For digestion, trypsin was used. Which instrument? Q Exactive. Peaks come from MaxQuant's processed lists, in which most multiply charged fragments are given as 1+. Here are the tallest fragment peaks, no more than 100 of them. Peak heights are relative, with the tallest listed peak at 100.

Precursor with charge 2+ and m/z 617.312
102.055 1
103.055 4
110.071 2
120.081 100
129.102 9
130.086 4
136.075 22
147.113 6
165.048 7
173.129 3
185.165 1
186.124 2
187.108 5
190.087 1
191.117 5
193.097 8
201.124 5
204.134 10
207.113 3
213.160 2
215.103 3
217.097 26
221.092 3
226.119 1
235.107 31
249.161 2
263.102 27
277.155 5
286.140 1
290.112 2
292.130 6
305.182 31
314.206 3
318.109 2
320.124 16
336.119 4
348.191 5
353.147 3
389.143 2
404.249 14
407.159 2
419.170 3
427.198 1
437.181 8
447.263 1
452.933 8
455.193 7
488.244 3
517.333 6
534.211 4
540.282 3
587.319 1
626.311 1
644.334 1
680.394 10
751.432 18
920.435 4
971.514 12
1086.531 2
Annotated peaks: 147.113 (y1 +K), 204.134 (y2 +G), 305.182 (y3 +T), 404.249 (y4 +V), 517.333 (y5 +L), 680.394 (y6 +Y), 751.432 (y7 +A), 971.514 (y9 +GY), 1086.531 (y10 +D), 263.102 (b2 +FD), 320.124 (b3 +G), 129.102 (y1-H2O), 130.086 (y1-NH3), 186.124 (y2-H2O), 187.108 (y2-NH3), 235.107 (a2), 292.130 (a3), 173.129 (int(VT-CO)), 185.165 (int(LV-CO)), 193.097 (int(GY-CO)), 201.124 (int(VT)), 213.160 (int(LV)), 221.092 (int(GY)), 249.161 (int(YL-CO)), 277.155 (int(YL)), 314.206 (int(LVT)), 336.119 (int(DGY)), 348.191 (int(AYL)), 455.193 (int(GYAY)), 120.081 (imm F), 136.075 (imm Y)
Proposed sequence: FDGYAYLVTGK [99%]
Elemental formula: C59H84N12O17
Cleavages seen: 10 of 10